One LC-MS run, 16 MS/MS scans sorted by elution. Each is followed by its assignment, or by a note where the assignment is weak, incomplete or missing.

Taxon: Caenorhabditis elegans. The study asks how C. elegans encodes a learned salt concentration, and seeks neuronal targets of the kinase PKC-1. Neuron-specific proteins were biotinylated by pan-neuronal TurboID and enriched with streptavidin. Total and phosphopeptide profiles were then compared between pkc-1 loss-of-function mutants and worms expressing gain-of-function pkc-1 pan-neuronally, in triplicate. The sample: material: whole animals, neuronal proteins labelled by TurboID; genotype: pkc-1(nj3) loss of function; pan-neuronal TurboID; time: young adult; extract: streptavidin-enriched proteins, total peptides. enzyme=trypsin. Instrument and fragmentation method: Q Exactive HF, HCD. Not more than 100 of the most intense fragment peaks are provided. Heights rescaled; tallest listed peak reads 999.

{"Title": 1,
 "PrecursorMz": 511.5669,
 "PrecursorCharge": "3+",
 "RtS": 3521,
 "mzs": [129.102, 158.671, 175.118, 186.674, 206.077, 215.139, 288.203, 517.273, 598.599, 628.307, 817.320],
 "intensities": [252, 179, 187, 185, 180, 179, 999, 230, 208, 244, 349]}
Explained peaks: 175.118 -> y1; 288.203 -> y2; 517.273 -> y4; 628.307 -> y5-NH3; 817.320 -> b7
Likeliest peptide: KAEEEDDAQNDIR
Certainty: 90%
Molecular formula: C60H97N19O28
Error: +2.5 ppm
Bond coverage: 4 of 12

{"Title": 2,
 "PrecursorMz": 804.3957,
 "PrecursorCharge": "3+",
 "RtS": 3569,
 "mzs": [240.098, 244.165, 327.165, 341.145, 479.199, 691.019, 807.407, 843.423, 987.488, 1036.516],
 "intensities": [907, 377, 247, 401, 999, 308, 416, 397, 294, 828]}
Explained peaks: 240.098 -> b2; 244.165 -> y2; 327.165 -> internal-QTP; 341.145 -> b3; 691.019 -> y19(3+); 807.407 -> y14(2+); 987.488 -> y18(2+)
Likeliest peptide: [Gln->pyro-Glu]-QQTPSTTAPAKQEENKQSETPK
Certainty: 60%

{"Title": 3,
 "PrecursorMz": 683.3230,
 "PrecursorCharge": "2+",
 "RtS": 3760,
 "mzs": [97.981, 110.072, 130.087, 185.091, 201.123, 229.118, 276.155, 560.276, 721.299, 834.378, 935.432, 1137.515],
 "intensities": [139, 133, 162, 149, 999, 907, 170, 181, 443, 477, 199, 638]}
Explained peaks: 130.087 -> y1-NH3; 201.123 -> a2; 229.118 -> b2; 276.155 -> y2; 721.299 -> y7; 834.378 -> y8; 935.432 -> y9
Likeliest peptide: VETTTIDASGDEK
Certainty: 90%
Molecular formula: C55H92N14O26
Error: +0.5 ppm
Bond coverage: 5 of 12
From protein: Arrestin C-terminal-like domain-containing protein (arrd-25, Q17624)
Residues: 462-474
Organism: Caenorhabditis elegans

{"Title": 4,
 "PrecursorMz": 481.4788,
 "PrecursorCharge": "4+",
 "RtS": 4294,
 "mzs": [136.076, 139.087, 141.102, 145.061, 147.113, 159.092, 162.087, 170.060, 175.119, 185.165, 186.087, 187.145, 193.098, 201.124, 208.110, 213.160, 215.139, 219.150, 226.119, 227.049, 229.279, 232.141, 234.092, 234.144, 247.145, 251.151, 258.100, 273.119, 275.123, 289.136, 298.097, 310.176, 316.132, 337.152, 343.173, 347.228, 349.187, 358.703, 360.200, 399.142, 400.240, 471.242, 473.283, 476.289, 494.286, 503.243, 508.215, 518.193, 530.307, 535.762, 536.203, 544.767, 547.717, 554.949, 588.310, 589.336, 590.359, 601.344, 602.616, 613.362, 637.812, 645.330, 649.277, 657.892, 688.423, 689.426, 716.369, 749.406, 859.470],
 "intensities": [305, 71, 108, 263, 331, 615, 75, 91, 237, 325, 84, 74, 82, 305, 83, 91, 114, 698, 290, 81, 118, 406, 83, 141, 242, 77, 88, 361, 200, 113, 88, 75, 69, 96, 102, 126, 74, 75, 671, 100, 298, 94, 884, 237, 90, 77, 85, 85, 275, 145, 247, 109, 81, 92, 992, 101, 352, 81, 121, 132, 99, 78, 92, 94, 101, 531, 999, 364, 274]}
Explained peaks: 159.092 -> immonium W; 175.119 -> y1; 232.141 -> y2; 234.092 -> a2; 343.173 -> y3-NH3; 358.703 -> y6(2+); 360.200 -> y3; 399.142 -> b3; 471.242 -> y8-H2O(2+); 473.283 -> y4; 518.193 -> b4-H2O; 535.762 -> y9-H2O(2+); 536.203 -> b4; 544.767 -> y9(2+); 588.310 -> y5; 637.812 -> y10(2+); 649.277 -> b5
Likeliest peptide: TC[Carbamidomethyl]HHLWEENKDLQGR
Certainty: 99%
Molecular formula: C81H123N27O26S
Error: +0.4 ppm
Bond coverage: 10 of 14
From protein: Signal transducer and activator of transcription 1 (sta-1, Q9NAD6)
Residues: 19-33
Organism: Caenorhabditis elegans

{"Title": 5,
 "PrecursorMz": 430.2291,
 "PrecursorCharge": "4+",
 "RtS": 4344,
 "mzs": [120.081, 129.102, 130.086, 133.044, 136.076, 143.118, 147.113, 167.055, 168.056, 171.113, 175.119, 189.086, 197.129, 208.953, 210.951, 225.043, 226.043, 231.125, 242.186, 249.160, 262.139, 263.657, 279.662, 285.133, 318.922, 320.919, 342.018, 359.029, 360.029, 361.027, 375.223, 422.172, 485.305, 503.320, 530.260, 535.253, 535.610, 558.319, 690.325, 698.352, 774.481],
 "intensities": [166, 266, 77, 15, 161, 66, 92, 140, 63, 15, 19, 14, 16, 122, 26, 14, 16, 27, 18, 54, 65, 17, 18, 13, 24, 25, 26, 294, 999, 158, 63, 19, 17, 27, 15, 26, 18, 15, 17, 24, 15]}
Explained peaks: 120.081 -> immonium F; 129.102 -> y1-H2O; 130.086 -> y1-NH3; 133.044 -> immonium C(cam); 147.113 -> y1; 242.186 -> b2; 262.139 -> y2; 263.657 -> b4(2+); 375.223 -> y3; 485.305 -> y4-H2O; 503.320 -> y4; 535.610 -> y13(3+); 774.481 -> y7
Likeliest peptide: IKHFC[Carbamidomethyl]EEGTIKLDK
Certainty: 99%
Molecular formula: C76H124N20O23S
Error: +0.2 ppm
Bond coverage: 8 of 13

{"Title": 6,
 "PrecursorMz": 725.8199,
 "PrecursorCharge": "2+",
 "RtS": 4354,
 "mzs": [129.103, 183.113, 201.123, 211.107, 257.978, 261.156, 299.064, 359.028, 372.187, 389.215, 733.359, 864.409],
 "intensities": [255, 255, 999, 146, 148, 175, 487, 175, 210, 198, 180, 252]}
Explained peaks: 129.103 -> y1-H2O; 201.123 -> a2; 211.107 -> b2-H2O; 261.156 -> y2; 372.187 -> y3-NH3; 389.215 -> y3; 733.359 -> y6; 864.409 -> y7
Likeliest peptide: EVDDQMMNVQNK
Certainty: 90%
Molecular formula: C57H95N17O23S2
Error: +1.7 ppm
Bond coverage: 4 of 11
From protein: Tubulin beta chain (ben-1, Q18817)
Residues: 325-336
Organism: Caenorhabditis elegans

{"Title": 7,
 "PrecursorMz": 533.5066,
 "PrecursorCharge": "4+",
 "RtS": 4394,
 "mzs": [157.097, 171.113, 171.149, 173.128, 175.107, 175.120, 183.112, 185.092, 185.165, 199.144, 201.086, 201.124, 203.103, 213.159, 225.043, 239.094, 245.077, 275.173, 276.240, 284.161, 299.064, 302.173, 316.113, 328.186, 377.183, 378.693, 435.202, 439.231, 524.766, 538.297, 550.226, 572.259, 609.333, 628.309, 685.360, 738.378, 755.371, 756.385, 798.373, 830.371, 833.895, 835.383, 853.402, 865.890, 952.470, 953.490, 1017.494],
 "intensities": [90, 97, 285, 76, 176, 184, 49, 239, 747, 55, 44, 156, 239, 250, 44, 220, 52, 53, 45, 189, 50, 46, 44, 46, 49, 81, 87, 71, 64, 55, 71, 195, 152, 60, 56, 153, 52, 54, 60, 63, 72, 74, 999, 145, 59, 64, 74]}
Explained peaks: 175.107 -> a2; 185.092 -> b2-H2O; 201.124 -> y2-NH3; 203.103 -> b2; 275.173 -> y3; 284.161 -> b3-H2O; 302.173 -> b3; 435.202 -> y4; 572.259 -> y5; 628.309 -> y11(2+); 798.373 -> y15-CH4SO(2+); 830.371 -> y15(2+); 833.895 -> y16-CH4SO(2+); 865.890 -> y16(2+); 1017.494 -> y9
Likeliest peptide: TTVVAAEGM[Oxidation]HTGQFIHC[Carbamidomethyl]GAK
Certainty: 90%
Molecular formula: C90H143N27O29S2
Error: -0.6 ppm
Bond coverage: 9 of 19
From protein: Large ribosomal subunit protein uL2 (rpl-8, Q9XVF7)
Residues: 74-93
Organism: Caenorhabditis elegans
Likely co-fragmented peptide: LVDEAVTYR, 2+, precursor 533.28. Ions: 175.120 -> y1; 213.159 -> b2; 328.186 -> b3; 439.231 -> y3; 538.297 -> y4; 609.333 -> y5; 738.378 -> y6; 853.402 -> y7; 952.470 -> y8

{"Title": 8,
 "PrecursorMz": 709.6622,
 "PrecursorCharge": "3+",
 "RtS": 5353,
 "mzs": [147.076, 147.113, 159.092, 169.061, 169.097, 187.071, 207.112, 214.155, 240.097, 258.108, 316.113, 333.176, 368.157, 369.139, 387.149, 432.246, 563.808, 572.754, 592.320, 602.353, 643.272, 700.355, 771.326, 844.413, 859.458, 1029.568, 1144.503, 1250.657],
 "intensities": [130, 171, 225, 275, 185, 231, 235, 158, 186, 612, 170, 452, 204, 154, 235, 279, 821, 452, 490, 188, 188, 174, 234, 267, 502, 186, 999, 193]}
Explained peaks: 147.113 -> y1; 159.092 -> immonium W; 169.061 -> b2-H2O; 169.097 -> internal-PA; 187.071 -> b2; 240.097 -> b3-H2O; 258.108 -> b3; 369.139 -> b4-H2O; 387.149 -> b4; 572.754 -> y10(2+); 643.272 -> b6; 771.326 -> b7; 1144.503 -> y10
Likeliest peptide: [Acetyl]-SGAEQQQIVPANNGDENWK
Certainty: 90%
Molecular formula: C89H135N27O34
Error: -0.8 ppm
Bond coverage: 7 of 18
From protein: ATP-dependent RNA helicase cgh-1 (cgh-1, Q95YF3)
Residues: 2-20
Organism: Caenorhabditis elegans

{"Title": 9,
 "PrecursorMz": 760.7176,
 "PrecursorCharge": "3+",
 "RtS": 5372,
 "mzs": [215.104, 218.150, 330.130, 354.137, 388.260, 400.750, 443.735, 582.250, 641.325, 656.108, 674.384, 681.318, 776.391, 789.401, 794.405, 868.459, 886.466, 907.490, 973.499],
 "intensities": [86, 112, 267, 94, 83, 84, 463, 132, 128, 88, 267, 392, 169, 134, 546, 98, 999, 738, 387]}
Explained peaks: 215.104 -> internal-VD; 218.150 -> y2; 330.130 -> internal-VDD; 388.260 -> y4; 443.735 -> y9(2+); 582.250 -> b5; 674.384 -> y7; 681.318 -> b6; 776.391 -> b7-H2O; 789.401 -> y8; 794.405 -> b7; 868.459 -> y9-H2O; 886.466 -> y9; 907.490 -> b8; 973.499 -> y10
Likeliest peptide: EVSHEVIIVDDASPDGTQGIAK
Certainty: 90%
Molecular formula: C97H158N26O37
Error: +1.2 ppm
Bond coverage: 10 of 21
From protein: Dolichol-phosphate mannosyltransferase subunit 1 (dpm-1, Q9TYJ7)
Residues: 33-54
Organism: Caenorhabditis elegans

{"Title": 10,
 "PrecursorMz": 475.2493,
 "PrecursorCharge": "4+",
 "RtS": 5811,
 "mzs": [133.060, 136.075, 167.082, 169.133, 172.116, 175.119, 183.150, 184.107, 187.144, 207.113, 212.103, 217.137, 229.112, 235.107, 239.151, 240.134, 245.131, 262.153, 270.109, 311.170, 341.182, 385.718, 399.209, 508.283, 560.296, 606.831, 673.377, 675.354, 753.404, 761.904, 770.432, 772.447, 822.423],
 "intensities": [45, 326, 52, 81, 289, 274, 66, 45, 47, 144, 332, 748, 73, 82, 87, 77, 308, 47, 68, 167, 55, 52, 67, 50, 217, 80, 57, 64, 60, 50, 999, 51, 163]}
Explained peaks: 175.119 -> y1; 184.107 -> internal-PN-CO; 212.103 -> internal-PN; 217.137 -> a2; 245.131 -> b2; 311.170 -> internal-PNV; 385.718 -> y6(2+); 508.283 -> y13(3+); 560.296 -> y4; 606.831 -> y10(2+); 673.377 -> y5; 753.404 -> y6-NH3; 761.904 -> y13(2+); 770.432 -> y6
Likeliest peptide: MLMPNVADQKPITFHR
Certainty: 90%
Molecular formula: C84H136N24O22S2
Error: -1.1 ppm
Bond coverage: 7 of 15
From protein: Signal transducer and activator of transcription 1 (sta-1, Q9NAD6)
Residues: 425-440
Organism: Caenorhabditis elegans

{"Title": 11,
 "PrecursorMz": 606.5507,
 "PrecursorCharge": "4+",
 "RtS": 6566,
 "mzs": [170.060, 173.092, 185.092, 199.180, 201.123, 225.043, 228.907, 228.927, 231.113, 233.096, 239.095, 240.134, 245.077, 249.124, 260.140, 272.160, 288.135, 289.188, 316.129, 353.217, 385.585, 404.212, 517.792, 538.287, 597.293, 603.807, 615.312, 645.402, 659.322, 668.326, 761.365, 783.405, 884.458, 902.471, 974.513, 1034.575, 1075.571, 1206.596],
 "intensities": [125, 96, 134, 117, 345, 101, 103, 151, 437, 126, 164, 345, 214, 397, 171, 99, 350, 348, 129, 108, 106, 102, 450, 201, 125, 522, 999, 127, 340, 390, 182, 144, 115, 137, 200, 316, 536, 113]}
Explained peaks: 173.092 -> internal-AT; 201.123 -> y2-NH3; 233.096 -> internal-MT; 249.124 -> a2; 260.140 -> internal-TW-CO; 272.160 -> y3-NH3; 288.135 -> internal-TW; 289.188 -> y3; 316.129 -> internal-WE; 404.212 -> y4; 538.287 -> y10(2+); 603.807 -> y11(2+); 615.312 -> b5-H2O; 645.402 -> y6; 659.322 -> y12-H2O(2+); 668.326 -> y12(2+); 761.365 -> y13(2+); 783.405 -> b7-H2O; 884.458 -> b8-H2O; 902.471 -> b8; 974.513 -> y9; 1075.571 -> y10; 1206.596 -> y11
Likeliest peptide: EFEKVPATWEMTAEEKLDAAK
Certainty: 90%
Molecular formula: C108H167N25O36S
Error: +0.4 ppm
Bond coverage: 8 of 20
From protein: peptidylprolyl isomerase (fkb-6, O45418)
Residues: 235-255
Organism: Caenorhabditis elegans

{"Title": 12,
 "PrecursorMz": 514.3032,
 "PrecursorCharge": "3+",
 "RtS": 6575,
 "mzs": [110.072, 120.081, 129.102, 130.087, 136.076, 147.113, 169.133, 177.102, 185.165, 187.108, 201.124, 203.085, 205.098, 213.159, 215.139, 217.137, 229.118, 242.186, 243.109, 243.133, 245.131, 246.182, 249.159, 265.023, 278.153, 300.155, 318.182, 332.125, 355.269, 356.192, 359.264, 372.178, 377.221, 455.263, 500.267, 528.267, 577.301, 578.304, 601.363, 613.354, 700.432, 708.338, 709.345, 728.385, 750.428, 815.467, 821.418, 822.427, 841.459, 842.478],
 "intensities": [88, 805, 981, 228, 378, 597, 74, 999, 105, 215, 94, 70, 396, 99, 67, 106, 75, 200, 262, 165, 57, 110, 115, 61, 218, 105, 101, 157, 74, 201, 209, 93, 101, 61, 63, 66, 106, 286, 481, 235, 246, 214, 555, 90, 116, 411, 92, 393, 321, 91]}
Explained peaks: 129.102 -> y1-H2O; 130.087 -> y1-NH3; 147.113 -> y1; 169.133 -> b3-H2O(2+); 242.186 -> b2; 246.182 -> y2; 355.269 -> b3; 356.192 -> internal-NQL; 359.264 -> y3; 372.178 -> internal-IEE; 455.263 -> internal-VNQL; 500.267 -> internal-KIEE; 601.363 -> y5; 613.354 -> b5; 700.432 -> y6; 815.467 -> y7; 841.459 -> b7
Likeliest peptide: LKIEELDVNQLVK
Certainty: 99%
Molecular formula: C69H121N17O22
Error: +0.4 ppm
Bond coverage: 9 of 12
From protein: Proteasome subunit alpha type-3 (pas-7, Q09583)
Residues: 179-191
Organism: Caenorhabditis elegans
Likely co-fragmented peptide: GFIMAEVMK, 2+, precursor 513.26. Ions: 205.098 -> b2; 278.153 -> y2; 318.182 -> b3; 377.221 -> y3; 577.301 -> y5; 708.338 -> y6

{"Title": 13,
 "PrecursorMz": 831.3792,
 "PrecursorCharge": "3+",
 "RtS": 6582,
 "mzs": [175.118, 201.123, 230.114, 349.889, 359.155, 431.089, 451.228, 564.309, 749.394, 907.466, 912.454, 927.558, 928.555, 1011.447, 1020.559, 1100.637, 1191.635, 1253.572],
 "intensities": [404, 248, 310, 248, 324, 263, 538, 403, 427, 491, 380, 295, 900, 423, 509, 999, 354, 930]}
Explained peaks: 175.118 -> y1; 230.114 -> b3; 359.155 -> b4; 451.228 -> y3; 564.309 -> y4; 749.394 -> y6; 912.454 -> y7; 1253.572 -> y10
Likeliest peptide: SAAELGELHDESPDEYNAIFER
Certainty: 90%
Molecular formula: C107H158N28O41
Error: +0.7 ppm
Bond coverage: 8 of 21
From protein: Probable replication factor A 73 kDa subunit (rpa-1, Q19537)
Residues: 579-600
Organism: Caenorhabditis elegans

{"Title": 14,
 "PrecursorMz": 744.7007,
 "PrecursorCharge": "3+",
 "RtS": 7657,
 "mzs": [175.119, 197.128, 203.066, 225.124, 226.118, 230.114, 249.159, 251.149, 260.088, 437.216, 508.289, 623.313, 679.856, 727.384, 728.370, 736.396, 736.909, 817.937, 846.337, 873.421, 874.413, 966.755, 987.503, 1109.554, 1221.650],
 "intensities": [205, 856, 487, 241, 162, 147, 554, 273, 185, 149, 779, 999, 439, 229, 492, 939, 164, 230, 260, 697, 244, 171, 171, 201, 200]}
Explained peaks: 175.119 -> y1; 197.128 -> a2; 203.066 -> internal-SD; 225.124 -> b2; 251.149 -> internal-IH; 260.088 -> internal-SDG; 508.289 -> y4; 623.313 -> y5; 679.856 -> y11(2+); 727.384 -> y12-H2O(2+); 736.396 -> y6; 817.937 -> y13(2+); 1221.650 -> y10
Likeliest peptide: [Gln->pyro-Glu]-QLSDGNYIHLEDKLDGYLR
Certainty: 90%
Molecular formula: C99H150N26O33
Error: -2.5 ppm
Bond coverage: 8 of 18
From protein: AIP3 domain-containing protein (C14F11.4, B3WFT8)
Residues: 187-205
Organism: Caenorhabditis elegans

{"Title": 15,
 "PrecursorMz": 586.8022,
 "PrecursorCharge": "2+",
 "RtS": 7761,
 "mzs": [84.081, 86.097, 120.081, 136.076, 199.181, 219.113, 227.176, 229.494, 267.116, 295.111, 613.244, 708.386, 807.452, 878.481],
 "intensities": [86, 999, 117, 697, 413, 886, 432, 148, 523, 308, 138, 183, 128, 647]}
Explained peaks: 86.097 -> immonium L/I; 120.081 -> immonium F; 136.076 -> immonium Y; 199.181 -> internal-LL-CO; 227.176 -> internal-LL; 267.116 -> a2; 295.111 -> b2; 708.386 -> y5; 807.452 -> y6; 878.481 -> y7
Likeliest peptide: YMAVC[Carbamidomethyl]LLFR
Certainty: 90%
Molecular formula: C54H85N13O12S2
Error: +1.4 ppm
Bond coverage: 3 of 8
From protein: Tubulin alpha-3 chain (mec-12, P91910)
Residues: 312-320
Organism: Caenorhabditis elegans

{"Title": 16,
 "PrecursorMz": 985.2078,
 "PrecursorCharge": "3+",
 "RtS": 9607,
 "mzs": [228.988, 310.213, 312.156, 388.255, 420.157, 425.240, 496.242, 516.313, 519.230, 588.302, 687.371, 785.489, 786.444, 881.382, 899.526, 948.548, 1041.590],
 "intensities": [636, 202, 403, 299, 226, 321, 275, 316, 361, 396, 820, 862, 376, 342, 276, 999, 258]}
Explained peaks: 310.213 -> b3; 312.156 -> internal-PVD; 388.255 -> y3; 425.240 -> internal-IPVD; 496.242 -> internal-PPTAE; 516.313 -> y4; 588.302 -> internal-PVDIY; 687.371 -> internal-PVDIYV; 785.489 -> y7; 899.526 -> b8; 948.548 -> y8
Likeliest peptide: VIPVDIYVPGC[Carbamidomethyl]PPTAEALLYGVLQLQK
Certainty: 60%